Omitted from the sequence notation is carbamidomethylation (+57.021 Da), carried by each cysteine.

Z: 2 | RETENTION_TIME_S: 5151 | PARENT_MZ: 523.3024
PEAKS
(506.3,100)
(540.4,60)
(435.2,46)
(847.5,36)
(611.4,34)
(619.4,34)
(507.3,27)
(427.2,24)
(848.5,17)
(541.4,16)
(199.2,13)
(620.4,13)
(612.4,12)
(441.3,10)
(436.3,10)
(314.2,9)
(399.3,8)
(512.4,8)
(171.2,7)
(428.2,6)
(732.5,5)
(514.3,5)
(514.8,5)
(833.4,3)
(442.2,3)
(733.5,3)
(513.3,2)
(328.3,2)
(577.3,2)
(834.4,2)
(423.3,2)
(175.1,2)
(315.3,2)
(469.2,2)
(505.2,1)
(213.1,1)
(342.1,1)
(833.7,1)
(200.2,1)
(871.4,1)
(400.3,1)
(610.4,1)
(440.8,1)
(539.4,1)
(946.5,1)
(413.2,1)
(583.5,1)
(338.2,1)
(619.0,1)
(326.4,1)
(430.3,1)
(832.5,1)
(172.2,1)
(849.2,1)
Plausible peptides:
- PTDLLAFLR (0.99)
Modified residues: none | Molecular formula: C49H80N12O13 | Theoretical neutral mass: 1044.5968 Da | Precursor error: -6.2 ppm | Intensity explained: 90% | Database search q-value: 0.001 | Measured neutral mass: 1044.590 Da | Cleavage: one end was not made by the enzyme
Peak identities:
mz,ion
175.1,y1
435.2,y3
506.3,y4
619.4,y5
732.5,y6
847.5,y7
199.2,b2
314.2,b3
427.2,b4
540.4,b5
611.4,b6
171.2,a2
399.3,a4
512.4,a5
514.3,precursor-18^2
428.2,b4+i
436.3,y3+i
507.3,y4+i
541.4,b5+i
612.4,b6+i
620.4,y5+i
733.5,y6+i
848.5,y7+i

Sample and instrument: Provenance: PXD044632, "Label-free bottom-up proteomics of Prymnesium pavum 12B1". Species of origin: Prymnesium parvum. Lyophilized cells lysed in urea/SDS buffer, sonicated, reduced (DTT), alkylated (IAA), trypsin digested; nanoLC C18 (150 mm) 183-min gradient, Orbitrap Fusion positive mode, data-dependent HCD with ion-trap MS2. The sample: strain: 12B1; material: lyophilized cell pellet; extract: tryptic peptides (urea/SDS lysate). Digestion was done with trypsin. The measurements used Orbitrap Fusion as the mass spectrometer and CID for fragmentation. Low-resolution MS/MS; allow 0.5 m/z on fragment masses.